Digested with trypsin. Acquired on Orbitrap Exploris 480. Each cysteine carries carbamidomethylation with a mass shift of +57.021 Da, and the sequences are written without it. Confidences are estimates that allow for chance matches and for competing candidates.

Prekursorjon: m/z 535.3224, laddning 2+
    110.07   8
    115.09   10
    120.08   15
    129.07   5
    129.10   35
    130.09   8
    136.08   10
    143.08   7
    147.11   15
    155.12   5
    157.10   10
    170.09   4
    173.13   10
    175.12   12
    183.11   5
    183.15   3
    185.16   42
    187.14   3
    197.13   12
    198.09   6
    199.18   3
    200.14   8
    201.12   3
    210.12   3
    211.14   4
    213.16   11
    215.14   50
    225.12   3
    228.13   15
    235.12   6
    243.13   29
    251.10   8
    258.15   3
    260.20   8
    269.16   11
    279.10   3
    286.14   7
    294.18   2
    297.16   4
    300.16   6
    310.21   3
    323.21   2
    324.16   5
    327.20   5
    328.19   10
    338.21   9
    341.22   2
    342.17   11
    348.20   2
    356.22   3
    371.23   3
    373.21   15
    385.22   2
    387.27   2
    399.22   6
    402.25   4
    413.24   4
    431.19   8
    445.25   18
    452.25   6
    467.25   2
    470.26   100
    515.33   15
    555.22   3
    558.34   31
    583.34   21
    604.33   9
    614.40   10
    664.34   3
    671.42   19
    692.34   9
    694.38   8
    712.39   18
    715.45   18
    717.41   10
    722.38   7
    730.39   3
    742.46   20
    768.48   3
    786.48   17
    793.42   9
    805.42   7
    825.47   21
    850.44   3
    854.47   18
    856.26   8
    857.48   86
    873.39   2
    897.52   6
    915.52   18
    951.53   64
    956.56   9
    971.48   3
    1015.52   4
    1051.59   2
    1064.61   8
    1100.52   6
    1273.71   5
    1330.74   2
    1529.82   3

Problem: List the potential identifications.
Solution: LVDALIAAQR (prob. 99%)

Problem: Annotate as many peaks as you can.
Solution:
mz,ion
175.12,y1
185.16,a2
213.16,b2
286.14,int(VDA)
300.16,int(DAL)
328.19,b3
371.23,a4
399.22,b4
413.24,int(DALI)
445.25,y4
558.34,y5
671.42,y6
742.46,y7
857.48,y8
956.56,y9